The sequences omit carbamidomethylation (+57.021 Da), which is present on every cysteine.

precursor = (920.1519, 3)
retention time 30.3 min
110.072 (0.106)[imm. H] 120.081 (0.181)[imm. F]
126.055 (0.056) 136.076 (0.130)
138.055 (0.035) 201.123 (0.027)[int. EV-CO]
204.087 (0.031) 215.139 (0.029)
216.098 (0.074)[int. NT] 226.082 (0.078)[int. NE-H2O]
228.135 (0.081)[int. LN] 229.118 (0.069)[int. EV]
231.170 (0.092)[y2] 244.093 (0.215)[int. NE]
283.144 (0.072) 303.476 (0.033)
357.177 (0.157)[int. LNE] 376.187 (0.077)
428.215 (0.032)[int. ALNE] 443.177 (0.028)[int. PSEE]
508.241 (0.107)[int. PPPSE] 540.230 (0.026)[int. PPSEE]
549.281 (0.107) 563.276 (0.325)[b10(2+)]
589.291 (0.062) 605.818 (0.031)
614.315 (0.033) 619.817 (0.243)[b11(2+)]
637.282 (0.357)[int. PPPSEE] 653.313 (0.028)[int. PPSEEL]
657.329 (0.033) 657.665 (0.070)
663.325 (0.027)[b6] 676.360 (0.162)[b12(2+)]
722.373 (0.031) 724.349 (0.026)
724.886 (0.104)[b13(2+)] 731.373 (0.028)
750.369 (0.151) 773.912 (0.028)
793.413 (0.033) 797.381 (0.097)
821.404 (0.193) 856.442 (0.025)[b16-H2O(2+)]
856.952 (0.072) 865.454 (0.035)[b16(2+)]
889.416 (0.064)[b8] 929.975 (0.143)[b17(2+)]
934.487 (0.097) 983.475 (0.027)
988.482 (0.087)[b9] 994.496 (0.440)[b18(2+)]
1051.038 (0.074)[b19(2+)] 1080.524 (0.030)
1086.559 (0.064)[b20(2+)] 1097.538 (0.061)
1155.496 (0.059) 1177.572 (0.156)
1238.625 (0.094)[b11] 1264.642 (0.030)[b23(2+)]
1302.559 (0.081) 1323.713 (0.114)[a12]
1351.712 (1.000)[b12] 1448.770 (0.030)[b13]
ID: SGNTFRPEVHLLPPPSEELALNELV, 0.99
PTMs: none; Formula: C124H196N32O39; Calculated monoisotopic mass: 2757.4337 Da; Matched intensity: 71%; Neutral mass: 2757.434 Da; Peptide ends: one end was not made by the enzyme

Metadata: The sample was taken from Homo sapiens. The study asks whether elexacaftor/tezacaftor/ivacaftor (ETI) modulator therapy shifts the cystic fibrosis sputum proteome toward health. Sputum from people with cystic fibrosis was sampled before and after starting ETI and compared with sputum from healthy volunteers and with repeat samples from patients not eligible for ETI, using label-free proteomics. Sample conditions: material: sputum. The protease used was trypsin. Acquired on Q Exactive HF.